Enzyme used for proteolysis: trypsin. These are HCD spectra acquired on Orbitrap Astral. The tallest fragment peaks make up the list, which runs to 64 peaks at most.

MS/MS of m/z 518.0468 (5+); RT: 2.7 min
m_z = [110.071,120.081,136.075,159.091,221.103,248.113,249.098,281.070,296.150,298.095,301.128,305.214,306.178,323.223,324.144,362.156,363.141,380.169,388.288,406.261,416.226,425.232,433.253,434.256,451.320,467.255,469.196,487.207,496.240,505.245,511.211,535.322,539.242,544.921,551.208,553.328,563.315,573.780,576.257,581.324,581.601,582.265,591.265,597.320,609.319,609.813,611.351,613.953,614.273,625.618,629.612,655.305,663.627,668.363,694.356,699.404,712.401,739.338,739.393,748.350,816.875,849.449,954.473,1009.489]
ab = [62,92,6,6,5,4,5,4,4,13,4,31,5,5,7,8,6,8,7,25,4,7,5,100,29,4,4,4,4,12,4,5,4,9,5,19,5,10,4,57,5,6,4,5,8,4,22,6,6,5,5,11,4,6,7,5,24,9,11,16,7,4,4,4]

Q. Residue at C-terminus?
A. It is lysine (K).

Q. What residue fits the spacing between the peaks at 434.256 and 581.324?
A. A difference of 147.068 is observed; it matches phenylalanine (F), residue mass 147.068.

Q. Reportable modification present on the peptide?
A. Yes, it has a TMTpro tag on the N-terminus, carbamidomethylation on C10, carbamidomethylation on C13 and a TMTpro tag on K14.

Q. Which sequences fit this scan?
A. (+304.21)-EFMNQHWYHC(+57.02)HTC(+57.02)K(+304.21)
Confidence: 0.99
Close rivals: nothing close

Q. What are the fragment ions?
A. 451.320 -> y1, 611.351 -> y2, 306.178 -> y2^2, 712.401 -> y3, 849.449 -> y4, 425.232 -> y4^2, 1009.489 -> y5, 505.245 -> y5^2, 573.780 -> y6^2, 655.305 -> y7^2, 748.350 -> y8^2, 816.875 -> y9^2, 544.921 -> y9^3, 434.256 -> b1, 581.324 -> b2, 954.473 -> b5, 625.618 -> b11^3, 416.226 -> y4-18^2, 496.240 -> y5-18^2, 739.338 -> y8-18^2, 563.315 -> b2-18, 694.356 -> b3-18, 406.261 -> a1, 553.328 -> a2, 296.150 -> int HW-28, 298.095 -> int HC(+57.02), 301.128 -> int YH, 324.144 -> int HW, 380.169 -> int NQH, 487.207 -> int HWY, 511.211 -> int MNQH, 110.071 -> imm H, 120.081 -> imm F, 136.075 -> imm Y, 159.091 -> imm W, 305.214 -> intact tag

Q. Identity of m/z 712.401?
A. m/z 712.401 is labelled y3, which refers to the last 3 residues (TCK), charge 1+.

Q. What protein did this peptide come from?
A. E3 ubiquitin-protein ligase UBR4 (UBR4, Q5T4S7), residues 1670 to 1683.

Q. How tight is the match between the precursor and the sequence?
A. Referenced to the computed m/z of 518.0475, the error is -1.4 ppm.